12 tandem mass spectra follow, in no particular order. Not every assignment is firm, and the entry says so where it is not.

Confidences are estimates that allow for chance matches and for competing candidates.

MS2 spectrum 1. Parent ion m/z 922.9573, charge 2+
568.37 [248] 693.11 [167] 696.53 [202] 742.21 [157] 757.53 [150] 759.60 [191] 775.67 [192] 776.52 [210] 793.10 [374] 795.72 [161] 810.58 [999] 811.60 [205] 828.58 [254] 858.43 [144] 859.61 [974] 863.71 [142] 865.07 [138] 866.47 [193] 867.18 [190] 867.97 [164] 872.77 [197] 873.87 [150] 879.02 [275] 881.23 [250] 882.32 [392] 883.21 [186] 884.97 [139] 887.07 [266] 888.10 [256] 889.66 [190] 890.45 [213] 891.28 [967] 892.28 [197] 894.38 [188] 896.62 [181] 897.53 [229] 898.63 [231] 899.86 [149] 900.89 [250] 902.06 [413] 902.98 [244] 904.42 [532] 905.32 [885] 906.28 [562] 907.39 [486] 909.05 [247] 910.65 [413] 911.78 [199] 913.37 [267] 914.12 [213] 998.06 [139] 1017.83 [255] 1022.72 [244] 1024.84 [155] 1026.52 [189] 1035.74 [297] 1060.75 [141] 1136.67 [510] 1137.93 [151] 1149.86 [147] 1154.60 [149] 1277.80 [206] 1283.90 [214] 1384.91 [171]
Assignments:
568.37 y4
696.53 y5 +Q
810.58 y6 +N
1022.72 y8 +VI
1136.67 y9 +N
1384.91 y11 +TM(ox)
693.11 y11++
793.10 y13++ +SL
1035.74 b9
1149.86 b10 +N
1277.80 b11 +Q
914.12 p-H2O++
811.60 y6 13C
Plausible peptides:
1) IFSLTM(ox)NVINQM(diox)VMR (confidence 0.55)
2) IFSLTM(ox)NVINQMVM(diox)R (confidence 0.30)

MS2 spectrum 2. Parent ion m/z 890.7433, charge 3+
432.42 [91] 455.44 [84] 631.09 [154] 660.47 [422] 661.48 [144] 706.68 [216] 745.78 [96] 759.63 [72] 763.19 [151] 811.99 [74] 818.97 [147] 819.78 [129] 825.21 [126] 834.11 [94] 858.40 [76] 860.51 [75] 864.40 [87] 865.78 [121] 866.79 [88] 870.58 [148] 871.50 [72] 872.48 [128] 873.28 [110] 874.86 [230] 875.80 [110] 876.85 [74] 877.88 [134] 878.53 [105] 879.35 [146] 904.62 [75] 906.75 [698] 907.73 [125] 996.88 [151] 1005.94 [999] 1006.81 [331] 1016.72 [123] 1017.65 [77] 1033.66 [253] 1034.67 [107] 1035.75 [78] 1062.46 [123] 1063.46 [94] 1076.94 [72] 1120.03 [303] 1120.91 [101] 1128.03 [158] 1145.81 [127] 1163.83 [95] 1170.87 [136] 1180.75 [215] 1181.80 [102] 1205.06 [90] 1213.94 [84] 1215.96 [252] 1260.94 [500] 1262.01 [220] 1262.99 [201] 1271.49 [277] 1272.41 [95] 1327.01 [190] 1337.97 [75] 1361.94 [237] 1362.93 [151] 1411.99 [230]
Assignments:
432.42 y4
759.63 y7 +VID
904.62 b8
1033.66 b9 +E
1180.75 b10 +F
763.19 b13++ +KTD
1120.03 b19++
870.58 y8-H2O
660.47 b6 or y6
1005.94 b17++ or y17++
871.50 y8-H2O 13C
1034.67 b9 13C
1181.80 b10 13C
Plausible peptides:
1) KGDDEDPFEFKTDEEQ(deam)VIDGLDK (confidence 0.85)
2) KGDDEDPFEFKTDEEQVIDGLDK with an M+1 precursor (confidence 0.05)
Modified residues: deamidation on Q16
Elemental formula: C115H172N26O47
Bonds covered: 6 of 22
Order not shown by the fragments: K1-F8, K11-D13, E14-Q16, V17-D19, G20-K23

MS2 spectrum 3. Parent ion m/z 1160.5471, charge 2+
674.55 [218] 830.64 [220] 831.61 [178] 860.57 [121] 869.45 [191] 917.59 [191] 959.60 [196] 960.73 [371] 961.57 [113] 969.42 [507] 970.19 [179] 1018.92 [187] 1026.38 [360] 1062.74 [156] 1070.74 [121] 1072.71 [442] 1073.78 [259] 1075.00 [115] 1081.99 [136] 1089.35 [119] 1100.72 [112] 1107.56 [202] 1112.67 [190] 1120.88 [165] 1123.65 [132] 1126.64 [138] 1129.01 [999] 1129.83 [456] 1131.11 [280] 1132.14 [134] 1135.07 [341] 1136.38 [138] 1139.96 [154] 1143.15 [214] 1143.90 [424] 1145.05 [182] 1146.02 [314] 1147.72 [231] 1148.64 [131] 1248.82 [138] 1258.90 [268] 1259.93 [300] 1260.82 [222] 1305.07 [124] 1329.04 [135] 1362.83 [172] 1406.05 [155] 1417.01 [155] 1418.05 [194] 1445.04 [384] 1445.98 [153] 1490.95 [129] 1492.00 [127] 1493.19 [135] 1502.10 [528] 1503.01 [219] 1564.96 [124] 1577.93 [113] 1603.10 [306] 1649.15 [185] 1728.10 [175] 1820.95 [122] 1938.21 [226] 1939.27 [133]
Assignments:
830.64 y9
959.60 y10 +E
1072.71 y11 +L
1258.90 y13 +GE
1417.01 y15 +SA
969.42 y19++
1026.38 y20++ +N
1062.74 b10
1248.82 b12 +GE
1490.95 b14 +LE
1577.93 b15 +S
1073.78 y11 13C
1492.00 b14 13C
Plausible peptides:
1) LGVNPIM(diox)M(ox)SAGELESGNAGEPAK (confidence 0.40)

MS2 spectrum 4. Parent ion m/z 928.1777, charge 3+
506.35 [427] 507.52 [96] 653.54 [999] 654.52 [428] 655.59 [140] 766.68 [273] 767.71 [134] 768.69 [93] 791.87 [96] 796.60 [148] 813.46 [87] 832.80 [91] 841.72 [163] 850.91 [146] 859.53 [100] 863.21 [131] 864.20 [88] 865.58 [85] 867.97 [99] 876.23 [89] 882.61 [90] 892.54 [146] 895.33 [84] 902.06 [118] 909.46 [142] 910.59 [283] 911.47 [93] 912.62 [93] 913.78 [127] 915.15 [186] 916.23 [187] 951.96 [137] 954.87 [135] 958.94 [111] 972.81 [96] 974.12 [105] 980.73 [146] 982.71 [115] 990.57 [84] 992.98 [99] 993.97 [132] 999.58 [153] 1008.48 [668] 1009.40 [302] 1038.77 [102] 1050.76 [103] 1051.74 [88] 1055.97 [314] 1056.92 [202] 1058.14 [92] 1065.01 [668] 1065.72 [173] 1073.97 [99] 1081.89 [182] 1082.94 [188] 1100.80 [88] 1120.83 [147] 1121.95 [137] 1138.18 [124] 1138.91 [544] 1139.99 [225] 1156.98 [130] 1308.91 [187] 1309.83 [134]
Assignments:
506.35 y4
653.54 y5 +F
766.68 y6 +L
865.58 y7 +V
980.73 y8 +D
1081.89 y9 +T
796.60 b7
954.87 b9 +GT
1156.98 b11 +TT
850.91 b16++
958.94 b18++ +TD
1008.48 b19++ +V
1065.01 b20++ +L
1055.97 b10 or b20-H2O++
507.52 y4 13C
654.52 y5 13C
767.71 y6 13C
Plausible peptides:
1) VILLDIEGTTTPISFVTDVLFPYAR with an M+2 precursor (confidence 0.90)
Modified residues: none
Elemental formula: C131H206N28O38
Bonds covered: 9 of 24
Order not shown by the fragments: V1-E7, G8-T9, P12-V16, P22-R25

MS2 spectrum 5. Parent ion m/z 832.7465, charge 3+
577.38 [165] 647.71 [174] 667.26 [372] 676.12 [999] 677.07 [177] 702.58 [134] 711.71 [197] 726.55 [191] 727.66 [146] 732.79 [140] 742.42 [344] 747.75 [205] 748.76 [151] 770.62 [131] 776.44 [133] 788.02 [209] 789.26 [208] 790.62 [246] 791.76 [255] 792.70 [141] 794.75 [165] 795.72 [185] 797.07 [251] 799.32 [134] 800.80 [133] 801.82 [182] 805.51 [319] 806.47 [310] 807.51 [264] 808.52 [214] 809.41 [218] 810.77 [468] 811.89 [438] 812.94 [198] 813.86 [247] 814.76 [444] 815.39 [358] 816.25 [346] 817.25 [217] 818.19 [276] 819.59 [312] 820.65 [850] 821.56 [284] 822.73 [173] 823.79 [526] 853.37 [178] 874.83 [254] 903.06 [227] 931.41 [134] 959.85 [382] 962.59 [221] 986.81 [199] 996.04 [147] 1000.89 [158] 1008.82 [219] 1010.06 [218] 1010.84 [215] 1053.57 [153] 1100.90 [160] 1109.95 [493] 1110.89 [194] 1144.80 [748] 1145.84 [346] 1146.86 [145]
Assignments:
577.38 y5
676.12 y12++
1109.95 y20++
903.06 b16++
959.85 b17++ +L
1053.57 b19++ +TS
Plausible peptides:
1) IYDLERPDAAPTEM(ox)EGLTSTIR with an M+2 precursor (confidence 0.95)
Modified residues: oxidation on M14
Elemental formula: C106H172N28O39S
Bonds covered: 5 of 21
Order not shown by the fragments: I1-Y2, D3-A10, P11-G16, T18-S19, T20-R22

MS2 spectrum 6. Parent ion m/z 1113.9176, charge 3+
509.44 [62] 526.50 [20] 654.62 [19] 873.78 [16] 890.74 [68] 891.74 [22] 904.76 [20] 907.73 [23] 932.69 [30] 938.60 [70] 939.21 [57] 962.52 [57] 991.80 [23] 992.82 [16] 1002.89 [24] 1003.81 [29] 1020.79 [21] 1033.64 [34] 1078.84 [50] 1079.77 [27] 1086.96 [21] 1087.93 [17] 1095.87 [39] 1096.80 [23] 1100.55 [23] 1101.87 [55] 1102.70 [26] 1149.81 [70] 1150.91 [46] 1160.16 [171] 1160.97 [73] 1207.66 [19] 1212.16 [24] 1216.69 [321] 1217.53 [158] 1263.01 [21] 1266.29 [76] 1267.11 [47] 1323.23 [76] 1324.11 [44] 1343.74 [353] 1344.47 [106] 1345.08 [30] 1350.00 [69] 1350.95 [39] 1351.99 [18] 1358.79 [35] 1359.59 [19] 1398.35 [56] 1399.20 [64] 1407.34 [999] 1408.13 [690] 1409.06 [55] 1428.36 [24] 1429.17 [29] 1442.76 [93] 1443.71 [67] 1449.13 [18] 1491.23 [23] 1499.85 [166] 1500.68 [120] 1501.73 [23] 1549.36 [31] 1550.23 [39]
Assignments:
1323.23 y26++
1358.79 y27++ +A
1407.34 y28++ +P
1442.76 y29++ +A
1499.85 y30++ +N
1549.36 y31++ +V
Plausible peptides:
1) QLVNAPAN(deam)VLTPSALAEEAVSIASSHSDVFTAK with an M+1 precursor (confidence 0.85)
Modified residues: deamidation on N8
Elemental formula: C146H236N38O51
Bonds covered: 6 of 32
Order not shown by the fragments: Q1-L2, N8-K33

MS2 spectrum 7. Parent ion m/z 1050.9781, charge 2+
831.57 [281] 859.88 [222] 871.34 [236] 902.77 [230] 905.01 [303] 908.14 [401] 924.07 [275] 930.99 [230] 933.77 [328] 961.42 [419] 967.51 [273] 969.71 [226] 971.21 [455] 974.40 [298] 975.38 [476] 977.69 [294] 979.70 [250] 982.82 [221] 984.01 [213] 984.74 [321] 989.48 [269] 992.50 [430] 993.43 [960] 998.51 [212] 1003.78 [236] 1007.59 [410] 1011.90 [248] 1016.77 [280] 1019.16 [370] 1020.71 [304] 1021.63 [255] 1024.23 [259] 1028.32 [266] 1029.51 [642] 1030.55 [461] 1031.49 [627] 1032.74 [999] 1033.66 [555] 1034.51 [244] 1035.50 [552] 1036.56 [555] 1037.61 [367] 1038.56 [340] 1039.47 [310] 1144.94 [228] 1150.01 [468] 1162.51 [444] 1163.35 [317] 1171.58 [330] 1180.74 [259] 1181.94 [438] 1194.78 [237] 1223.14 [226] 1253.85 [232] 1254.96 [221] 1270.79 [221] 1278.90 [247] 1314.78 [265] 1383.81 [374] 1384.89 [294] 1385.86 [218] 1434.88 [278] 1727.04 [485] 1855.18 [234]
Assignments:
831.57 y7
902.77 y8 +A
1180.74 y10 +N(deam)Y
1036.56 b10
1270.79 b12 +YA
1383.81 b13 +L
1727.04 b16 +DEV
1855.18 b17 +Q
1037.61 b10 13C
1384.89 b13 13C
Plausible peptides:
1) VNYAGNSTNN(deam)YALDEVQEV (confidence 0.30)
2) VNYAGN(deam)STNNYALDEVQEV (confidence 0.05)

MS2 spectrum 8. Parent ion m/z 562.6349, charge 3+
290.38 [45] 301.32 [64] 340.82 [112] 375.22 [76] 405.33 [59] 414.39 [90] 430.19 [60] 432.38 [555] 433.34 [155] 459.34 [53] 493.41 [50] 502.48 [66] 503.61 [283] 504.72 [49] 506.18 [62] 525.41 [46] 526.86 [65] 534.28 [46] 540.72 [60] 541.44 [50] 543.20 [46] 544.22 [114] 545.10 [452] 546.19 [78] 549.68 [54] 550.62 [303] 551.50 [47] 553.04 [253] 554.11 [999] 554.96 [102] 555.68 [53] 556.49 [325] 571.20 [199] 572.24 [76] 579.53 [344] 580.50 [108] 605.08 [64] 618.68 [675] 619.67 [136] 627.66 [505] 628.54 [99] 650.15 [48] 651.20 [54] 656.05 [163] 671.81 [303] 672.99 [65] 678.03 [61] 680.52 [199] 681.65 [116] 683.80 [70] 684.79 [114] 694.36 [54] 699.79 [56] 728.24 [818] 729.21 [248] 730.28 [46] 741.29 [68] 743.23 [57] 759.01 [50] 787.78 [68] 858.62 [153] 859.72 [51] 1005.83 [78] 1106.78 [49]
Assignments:
375.22 y3 +SLR
432.38 y4 +G
579.53 y5 +F
680.52 y6 +T
340.82 y6++
301.32 b2 +YH
858.62 b7
1005.83 b8 +F
503.61 b8++
1106.78 b9 +T
554.11 b9++
627.66 b10++ +F
656.05 b11++ +G
571.20 y10-H2O++
545.10 b9-H2O++
618.68 b10-H2O++
414.39 b3 or y7++
556.49 p-H2O+++
433.34 y4 13C
580.50 y5 13C
681.65 y6 13C
859.72 b7 13C
Plausible peptides:
1) YHLLPSFFTFGSLR with an M+1 precursor (confidence 0.99)
Modified residues: none
Elemental formula: C83H117N19O19
Bonds covered: 6 of 13
Order not shown by the fragments: Y1-H2, L3-F7, S12-R14

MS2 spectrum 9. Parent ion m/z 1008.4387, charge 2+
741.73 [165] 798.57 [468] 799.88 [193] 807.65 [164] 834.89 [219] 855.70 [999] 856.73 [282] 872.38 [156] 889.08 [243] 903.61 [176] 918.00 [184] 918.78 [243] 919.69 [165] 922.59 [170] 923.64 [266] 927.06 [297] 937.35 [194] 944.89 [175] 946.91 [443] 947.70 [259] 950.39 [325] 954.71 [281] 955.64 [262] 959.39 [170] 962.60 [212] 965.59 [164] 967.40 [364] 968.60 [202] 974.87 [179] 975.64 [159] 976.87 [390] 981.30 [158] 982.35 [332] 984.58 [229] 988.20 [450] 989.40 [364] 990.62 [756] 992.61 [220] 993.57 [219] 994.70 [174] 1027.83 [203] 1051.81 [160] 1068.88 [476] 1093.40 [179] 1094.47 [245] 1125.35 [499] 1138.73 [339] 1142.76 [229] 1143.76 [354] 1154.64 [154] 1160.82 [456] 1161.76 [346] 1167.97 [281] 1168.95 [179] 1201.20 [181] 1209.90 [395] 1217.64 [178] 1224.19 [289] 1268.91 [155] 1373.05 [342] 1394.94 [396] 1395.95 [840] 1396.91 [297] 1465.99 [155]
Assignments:
923.64 y7
1051.81 y9 +GA
1138.73 y10 +S
1209.90 y11 +A
1373.05 y12 +Y
807.65 b6
965.59 b8 +AS
1465.99 b13
Plausible peptides:
1) M(ox)AFDYYASGAEDQW(kyn)TLK (confidence 0.35)

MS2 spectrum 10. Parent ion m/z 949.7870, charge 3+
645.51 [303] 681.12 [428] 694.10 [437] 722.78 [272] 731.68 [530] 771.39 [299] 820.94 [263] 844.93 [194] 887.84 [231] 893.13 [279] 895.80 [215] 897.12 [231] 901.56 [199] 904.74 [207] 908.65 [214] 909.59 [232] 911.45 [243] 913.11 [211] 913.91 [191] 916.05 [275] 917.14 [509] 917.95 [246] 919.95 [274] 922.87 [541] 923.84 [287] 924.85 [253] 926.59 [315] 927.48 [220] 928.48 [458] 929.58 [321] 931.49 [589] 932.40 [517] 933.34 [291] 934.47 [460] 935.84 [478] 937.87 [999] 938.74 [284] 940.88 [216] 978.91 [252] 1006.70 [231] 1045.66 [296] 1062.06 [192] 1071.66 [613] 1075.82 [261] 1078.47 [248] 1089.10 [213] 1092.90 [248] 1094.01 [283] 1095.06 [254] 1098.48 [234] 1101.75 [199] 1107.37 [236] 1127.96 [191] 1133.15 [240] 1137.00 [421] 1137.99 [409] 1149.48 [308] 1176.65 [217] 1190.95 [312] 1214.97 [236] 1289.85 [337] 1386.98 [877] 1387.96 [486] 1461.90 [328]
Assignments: nothing assigned
Plausible peptides: not identified

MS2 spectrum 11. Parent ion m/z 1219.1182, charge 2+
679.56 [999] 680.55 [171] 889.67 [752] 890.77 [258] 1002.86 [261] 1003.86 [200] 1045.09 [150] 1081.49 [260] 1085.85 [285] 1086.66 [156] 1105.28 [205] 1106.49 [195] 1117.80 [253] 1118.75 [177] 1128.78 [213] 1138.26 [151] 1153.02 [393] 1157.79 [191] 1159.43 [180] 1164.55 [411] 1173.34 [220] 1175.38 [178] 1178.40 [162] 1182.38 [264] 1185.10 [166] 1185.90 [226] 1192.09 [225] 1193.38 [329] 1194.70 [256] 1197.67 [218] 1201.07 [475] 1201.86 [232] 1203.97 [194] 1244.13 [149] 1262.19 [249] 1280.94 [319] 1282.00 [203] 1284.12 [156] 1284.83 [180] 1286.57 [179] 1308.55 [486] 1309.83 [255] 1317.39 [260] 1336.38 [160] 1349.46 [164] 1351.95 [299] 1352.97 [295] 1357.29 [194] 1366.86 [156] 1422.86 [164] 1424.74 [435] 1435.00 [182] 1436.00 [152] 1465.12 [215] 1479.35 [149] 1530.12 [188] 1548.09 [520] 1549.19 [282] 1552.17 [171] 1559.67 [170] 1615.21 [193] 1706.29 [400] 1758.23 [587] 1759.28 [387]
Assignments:
679.56 y6
889.67 y8 +PI
1002.86 y9 +I
1117.80 y10 +D
1280.94 y11 +Y
1351.95 y12 +A
1465.12 y13 +L
1085.85 b10
1435.00 b13 +AYD
1548.09 b14 +I
1758.23 b16 +PI
680.55 y6 13C
890.77 y8 13C
1003.86 y9 13C
1086.66 b10 13C
1118.75 y10 13C
1282.00 y11 13C
1352.97 y12 13C
1436.00 b13 13C
1549.19 b14 13C
1759.28 b16 13C
Plausible peptides:
1) WIGGEVMQALAYDIPIPGYNTK with an M+1 precursor (confidence 0.35)

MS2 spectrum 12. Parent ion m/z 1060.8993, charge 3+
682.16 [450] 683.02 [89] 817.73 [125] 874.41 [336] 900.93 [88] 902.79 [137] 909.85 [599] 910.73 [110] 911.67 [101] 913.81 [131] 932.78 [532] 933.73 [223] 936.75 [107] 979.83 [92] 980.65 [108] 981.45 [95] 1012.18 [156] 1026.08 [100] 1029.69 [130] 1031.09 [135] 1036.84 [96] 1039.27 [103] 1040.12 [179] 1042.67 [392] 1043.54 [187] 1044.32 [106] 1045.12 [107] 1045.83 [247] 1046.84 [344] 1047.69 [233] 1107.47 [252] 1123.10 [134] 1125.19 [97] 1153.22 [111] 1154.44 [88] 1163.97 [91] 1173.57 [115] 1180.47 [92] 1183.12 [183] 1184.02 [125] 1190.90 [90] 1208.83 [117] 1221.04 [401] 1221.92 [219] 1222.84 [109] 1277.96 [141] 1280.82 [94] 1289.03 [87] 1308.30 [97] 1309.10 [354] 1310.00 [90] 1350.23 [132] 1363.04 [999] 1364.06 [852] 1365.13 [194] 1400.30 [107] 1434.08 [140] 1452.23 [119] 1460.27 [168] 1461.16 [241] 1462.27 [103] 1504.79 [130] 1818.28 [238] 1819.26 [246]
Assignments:
932.78 y8
1045.83 y9 +L
1363.04 y12 +PGY
682.16 y12++
1434.08 y13 +A
980.65 y19++
1123.10 y22++ +QGV
936.75 b9
1277.96 b13
874.41 b18++
1818.28 b19 +A
909.85 b19++
1173.57 b24++
1190.90 y10-H2O
1046.84 b10-H2O
900.93 b19-H2O++
1036.84 a10
817.73 b17++ or y7-H2O
1208.83 y10 or b25++
1221.04 b12 or y24-H2O++
933.73 y8 13C
1047.69 b10-H2O 13C
1364.06 y12 13C
1819.26 b19 13C
Plausible peptides:
1) VAGFFAETIQGVGGAVELAPGYLPAAYEIIR with an M+1 precursor (confidence 0.70)
2) VAGFFAETIQ(deam)GVGGAVELAPGYLPAAYEIIR (confidence 0.15)
Protein: alanine--glyoxylate transaminase (SELMODRAFT_143081, D8R0S3)
Position in protein: 212-242

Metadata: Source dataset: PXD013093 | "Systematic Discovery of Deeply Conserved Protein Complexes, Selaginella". Species of origin: Selaginella moellendorffii. The protease here was trypsin. MS instrument: Orbitrap Fusion Lumos. Fragment m/z values are accurate only to about 0.5.